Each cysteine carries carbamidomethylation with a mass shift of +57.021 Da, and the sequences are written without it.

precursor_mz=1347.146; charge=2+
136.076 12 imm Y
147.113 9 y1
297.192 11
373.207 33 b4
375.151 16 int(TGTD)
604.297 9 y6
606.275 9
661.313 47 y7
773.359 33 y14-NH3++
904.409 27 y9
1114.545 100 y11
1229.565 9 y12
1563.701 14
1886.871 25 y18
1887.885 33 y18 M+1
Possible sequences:
- LTGTDVGYPGGLWFDPLGWGSGSPQ(+0.98)K (confidence 85%)
Mods: deamidation on Q25
Elemental formula: C125H177N29O38
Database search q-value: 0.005

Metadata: Proteins were cut into peptides with trypsin. Recorded on Q Exactive.